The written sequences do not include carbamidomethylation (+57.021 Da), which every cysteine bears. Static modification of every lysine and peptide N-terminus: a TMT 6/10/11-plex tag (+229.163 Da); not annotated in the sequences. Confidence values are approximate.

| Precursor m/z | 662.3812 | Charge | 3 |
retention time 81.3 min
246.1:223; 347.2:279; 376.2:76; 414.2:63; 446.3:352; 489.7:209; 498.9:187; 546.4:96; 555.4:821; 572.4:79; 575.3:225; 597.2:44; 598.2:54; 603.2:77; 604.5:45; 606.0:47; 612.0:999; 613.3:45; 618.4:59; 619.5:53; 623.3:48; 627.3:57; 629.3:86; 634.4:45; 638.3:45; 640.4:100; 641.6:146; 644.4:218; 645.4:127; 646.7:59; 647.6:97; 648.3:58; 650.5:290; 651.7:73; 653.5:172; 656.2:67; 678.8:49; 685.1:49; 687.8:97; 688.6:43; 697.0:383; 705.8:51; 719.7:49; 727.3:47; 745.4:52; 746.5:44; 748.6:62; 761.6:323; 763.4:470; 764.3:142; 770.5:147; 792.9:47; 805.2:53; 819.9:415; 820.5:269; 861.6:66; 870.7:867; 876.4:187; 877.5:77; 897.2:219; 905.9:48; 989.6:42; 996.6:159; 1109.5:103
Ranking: {"AITGPPTELITSEVTAR": "99%"}
Formula: C84[13C]4H150N21[15N]O29 | Theoretical neutral mass: 1984.1044 Da | Precursor mass error: +8.8 ppm | Intensity explained: 74% | Backbone bonds with an ion: 9 of 16 | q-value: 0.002 | Protein: Collagen alpha-1(XIV) chain (COL14A1, Q05707) | Specificity: one end was not made by the enzyme
Ions assigned:
246.1  y2
347.2  y3
414.2  b2
446.3  y4
489.7  b8-H2O++
498.9  b8++
546.4  b9-H2O++
555.4  b9++
572.4  b4
575.3  y5
612.0  b10++
644.4  y6-H2O
653.5  b11-H2O++
697.0  b12-H2O++
705.8  b12++
745.4  y7-H2O
761.6  b13-H2O++
763.4  y7
764.3  y7 isotope
770.5  b13++
819.9  b14++
861.6  b15-H2O++
870.7  b15++
876.4  y8
877.5  y8 isotope
897.2  b16-H2O++
989.6  y9
996.6  b8
1109.5  b9

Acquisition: The sample comes from Homo sapiens. Conditions of this sample: material: formalin-fixed paraffin-embedded tumour tissue; clinical group: soft tissue sarcoma; mixed: 10 sarcoma patient samples plus pooled reference; fraction: high-pH fraction 04. Peptides were produced with trypsin as the protease. Acquired on Orbitrap Fusion Lumos with CID. Low-resolution MS/MS; allow 0.5 m/z on fragment masses.